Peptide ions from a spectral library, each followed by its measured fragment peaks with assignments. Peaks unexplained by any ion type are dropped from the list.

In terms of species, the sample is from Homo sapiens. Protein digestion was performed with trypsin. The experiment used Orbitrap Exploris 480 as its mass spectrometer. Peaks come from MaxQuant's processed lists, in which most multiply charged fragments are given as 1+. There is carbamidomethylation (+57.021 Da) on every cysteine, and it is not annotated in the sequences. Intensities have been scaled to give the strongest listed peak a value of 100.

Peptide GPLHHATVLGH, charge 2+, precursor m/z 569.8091
• 983.542|71 (b10)
• 926.524|20 (b9)
• 734.396|67 (y7)
• 597.338|23 (y6)
• 436.230|34 (y8²⁺)
• 326.182|16 (y3)
• 213.098|66 (y2)
• 156.077|100 (y1)
• 110.071|70 (immonium H)
Conf.: 0.99

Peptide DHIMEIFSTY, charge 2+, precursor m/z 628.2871
• 955.431|13 (b8-H2O)
• 886.414|27 (b7)
• 739.343|91 (b6)
• 626.260|52 (b5)
• 366.174|25 (b3)
• 283.128|28 (y2)
• 253.092|30 (b2)
• 235.108|20 (internal FS)
• 189.086|15 (internal ST)
• 182.081|45 (y1)
• 136.076|100 (immonium Y)
• 120.081|82 (immonium F)
• 110.071|15 (immonium H)
Conf.: 0.99

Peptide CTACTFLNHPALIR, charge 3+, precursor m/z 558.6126
• 1341.704|69 (y11)
• 1181.670|35 (y10)
• 1080.629|27 (y9)
• 820.464|32 (y7)
• 706.878|45 (y12²⁺)
• 706.432|21 (y6)
• 569.375|100 (y5)
• 315.112|21 (b3-H2O)
• 262.084|27 (b2)
• 234.091|29 (a2)
• 133.043|41 (a1)
• 120.081|60 (immonium F)
• 110.071|37 (immonium H)
Conf.: 0.99